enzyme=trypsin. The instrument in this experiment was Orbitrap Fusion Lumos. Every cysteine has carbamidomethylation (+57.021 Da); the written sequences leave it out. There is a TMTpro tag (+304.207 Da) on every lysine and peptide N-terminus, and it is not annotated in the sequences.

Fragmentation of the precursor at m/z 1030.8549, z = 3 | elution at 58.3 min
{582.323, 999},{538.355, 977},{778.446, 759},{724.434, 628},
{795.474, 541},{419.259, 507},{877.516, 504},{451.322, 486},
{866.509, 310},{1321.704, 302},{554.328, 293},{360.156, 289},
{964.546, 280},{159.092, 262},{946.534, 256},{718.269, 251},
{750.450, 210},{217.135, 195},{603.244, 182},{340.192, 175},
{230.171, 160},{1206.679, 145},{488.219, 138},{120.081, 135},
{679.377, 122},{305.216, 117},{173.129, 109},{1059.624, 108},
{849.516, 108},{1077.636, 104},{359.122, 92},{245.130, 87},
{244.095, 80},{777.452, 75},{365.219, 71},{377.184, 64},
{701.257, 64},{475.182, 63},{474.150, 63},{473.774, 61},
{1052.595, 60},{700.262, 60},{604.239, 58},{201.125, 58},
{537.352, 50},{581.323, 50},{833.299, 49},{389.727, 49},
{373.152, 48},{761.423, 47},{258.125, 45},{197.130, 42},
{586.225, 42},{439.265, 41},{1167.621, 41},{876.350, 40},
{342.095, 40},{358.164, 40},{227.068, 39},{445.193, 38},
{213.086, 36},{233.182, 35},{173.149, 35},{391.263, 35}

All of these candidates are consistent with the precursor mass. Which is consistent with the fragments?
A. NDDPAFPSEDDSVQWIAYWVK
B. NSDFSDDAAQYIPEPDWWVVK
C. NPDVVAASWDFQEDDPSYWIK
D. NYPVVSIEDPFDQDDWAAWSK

D, peptide NYPVVSIEDPFDQDDWAAWSK.

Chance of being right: 99%
Annotation: 582.32 is b2+; 538.36 is y2+; 778.45 is b4+; 724.43 is y3+; 795.47 is y4+; 419.26 is b1+; 877.52 is b5+; 451.32 is y1+; 866.51 is y5+; 1321.70 is b9+; 554.33 is a2+; 360.16 is internal-DPF; 964.55 is b6+; 159.09 is W immonium; 946.53 is b6-H2O+; 718.27 is internal-PFDQDD; 750.45 is a4+; 217.14 is internal-PF-CO; 603.24 is internal-PFDQD; 1206.68 is b8+; 488.22 is internal-PFDQ; 120.08 is F immonium; 679.38 is b3+; 305.22 is whole tag; 173.13 is internal-SI-CO; 1059.62 is b7-H2O+; 849.52 is a5+; 1077.64 is b7+; 359.12 is internal-DQD; 245.13 is internal-PF; 244.10 is internal-DQ; 475.18 is internal-DPFD; 474.15 is internal-DQDD; 1052.60 is y6+; 201.13 is internal-SI; 389.73 is y4-NH3++; 373.15 is internal-DWA; 761.42 is b4-NH3+; 258.13 is internal-WA; 197.13 is internal-PV; 1167.62 is y7+; 358.16 is internal-IED; 445.19 is internal-SIED; 213.09 is internal-DP; 391.26 is a1+